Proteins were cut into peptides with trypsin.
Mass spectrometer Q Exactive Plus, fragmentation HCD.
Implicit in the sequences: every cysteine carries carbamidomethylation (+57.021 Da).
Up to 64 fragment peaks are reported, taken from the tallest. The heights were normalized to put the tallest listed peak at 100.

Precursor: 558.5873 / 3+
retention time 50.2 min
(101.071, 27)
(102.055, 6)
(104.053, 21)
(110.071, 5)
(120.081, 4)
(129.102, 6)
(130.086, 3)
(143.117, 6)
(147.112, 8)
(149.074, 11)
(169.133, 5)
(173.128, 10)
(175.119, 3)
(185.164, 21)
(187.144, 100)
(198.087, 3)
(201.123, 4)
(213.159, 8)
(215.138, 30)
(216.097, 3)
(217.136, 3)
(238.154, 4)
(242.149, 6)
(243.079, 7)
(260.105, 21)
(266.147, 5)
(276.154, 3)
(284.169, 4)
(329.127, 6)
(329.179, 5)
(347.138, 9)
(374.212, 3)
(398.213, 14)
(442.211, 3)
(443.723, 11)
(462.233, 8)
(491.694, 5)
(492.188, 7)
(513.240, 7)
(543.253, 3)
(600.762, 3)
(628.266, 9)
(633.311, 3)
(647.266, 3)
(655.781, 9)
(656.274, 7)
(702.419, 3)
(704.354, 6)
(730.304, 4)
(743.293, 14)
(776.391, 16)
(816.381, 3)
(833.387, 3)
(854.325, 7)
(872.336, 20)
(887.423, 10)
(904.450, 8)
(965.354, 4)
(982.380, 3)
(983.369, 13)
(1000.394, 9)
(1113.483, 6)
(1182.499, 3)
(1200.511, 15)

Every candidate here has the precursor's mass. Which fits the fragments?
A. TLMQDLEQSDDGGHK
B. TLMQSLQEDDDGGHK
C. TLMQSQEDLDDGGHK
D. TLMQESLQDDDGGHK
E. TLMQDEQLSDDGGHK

B
b and y ions that find a matching peak: 10 for A, 13 for B, 10 for C, 10 for D and 10 for E.

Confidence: high, 99%
Annotated peaks: 101.071 is imm Q, 102.055 is imm E, 104.053 is imm M, 110.071 is imm H, 129.102 is y1-H2O, 130.086 is y1-NH3, 147.112 is y1, 173.128 is SL-CO internal, 187.144 is a2, 198.087 is QS-H2O internal, 201.123 is SL internal, 215.138 is b2, 216.097 is QS internal, 242.149 is LQ internal, 260.105 is MQ internal, 284.169 is y2, 329.127 is MQS-H2O internal, 329.179 is QSL internal, 347.138 is MQS internal, 398.213 is y4, 491.694 is y9-H2O++, 492.188 is y9-NH3++, 513.240 is y5, 543.253 is b5-H2O, 600.762 is y11++, 628.266 is y6, 655.781 is y12-H2O++, 656.274 is y12-NH3++, 730.304 is y13++, 743.293 is y7, 854.325 is y8-H2O, 872.336 is y8, 982.380 is y9-H2O, 983.369 is y9-NH3, 1000.394 is y9, 1113.483 is y10, 1182.499 is y11-H2O, 1200.511 is y11